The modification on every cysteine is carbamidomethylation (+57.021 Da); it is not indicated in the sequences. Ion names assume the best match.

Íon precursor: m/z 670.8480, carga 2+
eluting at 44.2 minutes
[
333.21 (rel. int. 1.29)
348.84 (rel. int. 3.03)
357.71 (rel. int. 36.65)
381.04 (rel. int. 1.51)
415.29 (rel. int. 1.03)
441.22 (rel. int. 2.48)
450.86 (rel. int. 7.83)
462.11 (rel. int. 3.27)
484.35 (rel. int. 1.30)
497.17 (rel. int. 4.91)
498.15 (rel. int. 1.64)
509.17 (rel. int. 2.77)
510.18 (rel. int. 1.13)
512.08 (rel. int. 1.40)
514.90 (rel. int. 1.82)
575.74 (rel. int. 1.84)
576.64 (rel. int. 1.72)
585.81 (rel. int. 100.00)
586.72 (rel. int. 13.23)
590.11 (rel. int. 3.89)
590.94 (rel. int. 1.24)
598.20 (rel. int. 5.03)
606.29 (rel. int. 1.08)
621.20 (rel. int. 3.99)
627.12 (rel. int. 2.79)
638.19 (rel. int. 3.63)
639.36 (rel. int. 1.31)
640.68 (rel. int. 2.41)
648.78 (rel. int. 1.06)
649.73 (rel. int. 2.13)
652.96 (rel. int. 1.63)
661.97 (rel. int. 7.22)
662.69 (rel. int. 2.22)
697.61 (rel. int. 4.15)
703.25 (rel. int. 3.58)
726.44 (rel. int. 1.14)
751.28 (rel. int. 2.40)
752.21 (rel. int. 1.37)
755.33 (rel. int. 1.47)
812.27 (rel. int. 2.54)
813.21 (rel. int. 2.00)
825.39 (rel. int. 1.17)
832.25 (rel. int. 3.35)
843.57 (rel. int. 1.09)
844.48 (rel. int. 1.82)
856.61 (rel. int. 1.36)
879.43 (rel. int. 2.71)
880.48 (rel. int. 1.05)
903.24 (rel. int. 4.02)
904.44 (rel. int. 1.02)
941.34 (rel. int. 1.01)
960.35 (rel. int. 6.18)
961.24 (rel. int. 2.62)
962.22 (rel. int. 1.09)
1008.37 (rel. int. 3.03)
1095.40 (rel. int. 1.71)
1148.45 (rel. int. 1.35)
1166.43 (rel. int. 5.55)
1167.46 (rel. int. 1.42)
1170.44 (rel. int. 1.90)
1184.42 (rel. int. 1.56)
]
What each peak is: b4 (509.17); b4 M+1 (510.18); y5 (590.11); y5 M+1 (590.94); b5-NH3 (621.20); b5 (638.19); b5 M+1 (639.36); y6 (703.25); b6 (751.28); b6 M+1 (752.21); y7 (832.25); y8 (960.35); y8 M+1 (961.24); b8 (1008.37); b10 (1166.43); b10 M+1 (1167.46)
Possible peptides: {"(-17.03)-QRIQELEQSAR": "firm"}
Monoisotopic mass: 1339.6844 Da; Mass error: -2.2 ppm; Intensity explained: 16%; Bond coverage: 6 of 10; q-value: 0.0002; Order not fixed by the main ion series: Q1-I3, E7-Q8, S9-A10

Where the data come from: Proteins were proteolysed with trypsin. The fragments were produced by CID. The fragment scans are low resolution (about ±0.5 m/z).